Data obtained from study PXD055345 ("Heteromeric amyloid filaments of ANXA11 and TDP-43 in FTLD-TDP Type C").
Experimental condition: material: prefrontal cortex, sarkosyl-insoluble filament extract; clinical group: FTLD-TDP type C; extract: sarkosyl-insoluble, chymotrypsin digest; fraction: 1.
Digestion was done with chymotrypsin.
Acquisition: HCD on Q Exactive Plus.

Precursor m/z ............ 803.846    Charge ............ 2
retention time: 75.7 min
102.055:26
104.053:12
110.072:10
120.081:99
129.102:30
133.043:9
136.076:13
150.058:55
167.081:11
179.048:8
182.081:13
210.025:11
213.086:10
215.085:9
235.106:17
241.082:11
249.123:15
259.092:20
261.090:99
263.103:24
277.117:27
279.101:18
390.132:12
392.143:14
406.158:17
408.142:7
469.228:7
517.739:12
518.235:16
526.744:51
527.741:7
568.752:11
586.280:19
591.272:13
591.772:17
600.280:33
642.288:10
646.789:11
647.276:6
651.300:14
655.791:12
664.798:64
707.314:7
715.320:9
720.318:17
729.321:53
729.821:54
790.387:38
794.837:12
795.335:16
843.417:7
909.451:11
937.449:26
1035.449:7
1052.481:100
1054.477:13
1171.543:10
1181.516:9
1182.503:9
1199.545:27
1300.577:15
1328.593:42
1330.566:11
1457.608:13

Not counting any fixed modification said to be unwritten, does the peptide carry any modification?
Negative.

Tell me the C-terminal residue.
It is methionine (M).

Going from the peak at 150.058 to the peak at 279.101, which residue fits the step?
The step is 129.043; glutamate (E) has residue mass 129.043 and matches it.

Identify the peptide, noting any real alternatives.
#1 KRMTGSEFDFEEM [99%]

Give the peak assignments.
E immonium = 102.055, M immonium = 104.053, F immonium = 120.081, y(1)+ = 150.058, internal FD-CO = 235.106, internal EE-H2O = 241.082, internal EF-CO = 249.123, internal EE = 259.092, y(2)-H2O+ = 261.090, internal FD = 263.103, internal EF = 277.117, y(2)+ = 279.101, y(3)-H2O+ = 390.132, internal EFD = 392.143, internal FEE = 406.158, y(3)+ = 408.142, b(8)++ = 469.228, b(9)-H2O++ = 517.739, b(9)-NH3++ = 518.235, b(9)++ = 526.744, b(10)-H2O++ = 591.272, b(10)-H2O++ isotope = 591.772, b(10)++ = 600.280, b(11)-H2O++ = 655.791, b(11)++ = 664.798, b(12)-H2O++ = 720.318, b(12)++ = 729.321, b(12)++ isotope = 729.821, b(7)+ = 790.387, p-H2O++ = 794.837, p-NH3++ = 795.335, b(8)+ = 937.449, b(9)-NH3+ = 1035.449, b(9)+ = 1052.481, b(10)+ = 1199.545, b(11)+ = 1328.593

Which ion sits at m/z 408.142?
mz=408.142; ion=y(3)+; description=the last 3 residues (EEM), charge 1+

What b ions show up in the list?
b7, b8, b9, b10, b11 and b12.

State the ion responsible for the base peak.
Peak m/z 1052.481 -> b(9)+: the first 9 residues (KRMTGSEFD), charge 1+.

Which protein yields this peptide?
Rab GDP dissociation inhibitor beta (GDI2, P50395), residues 422 to 434.